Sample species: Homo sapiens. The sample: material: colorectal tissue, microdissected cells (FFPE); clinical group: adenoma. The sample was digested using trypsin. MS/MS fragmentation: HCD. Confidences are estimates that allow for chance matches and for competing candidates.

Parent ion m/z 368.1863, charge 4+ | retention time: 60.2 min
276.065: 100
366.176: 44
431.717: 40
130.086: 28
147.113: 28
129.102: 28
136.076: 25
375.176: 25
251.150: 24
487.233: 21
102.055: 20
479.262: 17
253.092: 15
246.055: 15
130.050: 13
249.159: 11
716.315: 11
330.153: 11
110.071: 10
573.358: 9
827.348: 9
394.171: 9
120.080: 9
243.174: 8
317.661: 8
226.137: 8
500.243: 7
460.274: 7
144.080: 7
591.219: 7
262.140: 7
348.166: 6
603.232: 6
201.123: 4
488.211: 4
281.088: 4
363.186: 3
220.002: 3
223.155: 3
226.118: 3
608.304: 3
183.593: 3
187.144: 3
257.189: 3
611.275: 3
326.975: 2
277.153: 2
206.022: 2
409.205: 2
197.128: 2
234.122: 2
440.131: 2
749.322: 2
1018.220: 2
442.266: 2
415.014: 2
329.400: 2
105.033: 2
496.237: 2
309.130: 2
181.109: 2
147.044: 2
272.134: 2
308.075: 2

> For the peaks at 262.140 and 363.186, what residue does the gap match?
Gap 101.046: threonine (T), residue mass 101.048.

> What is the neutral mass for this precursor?
From (m/z − 1.00728) × 4 we get 1468.716 Da.

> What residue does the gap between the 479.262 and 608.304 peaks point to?
The observed gap, 129.042, agrees with the residue mass of glutamate (E), 129.043.

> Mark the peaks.
147.113 -> y1; 262.140 -> y2; 363.186 -> y3; 317.661 -> y5^2+; 375.176 -> y6^2+; 431.717 -> y7^2+; 496.237 -> y8^2+; 251.150 -> b2; 366.176 -> b3; 183.593 -> b3^2+; 479.262 -> b4; 608.304 -> b5; 129.102 -> y1-H2O; 130.086 -> y1-NH3; 487.233 -> y8-H2O^2+; 348.166 -> b3-H2O; 223.155 -> a2; 253.092 -> int. HD; 272.134 -> int. DR; 488.211 -> int. DRDT; 500.243 -> int. LDRD; 102.055 -> Imm-E; 110.071 -> Imm-H

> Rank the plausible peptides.
1. LHDLELDRDTDK (confidence 99%)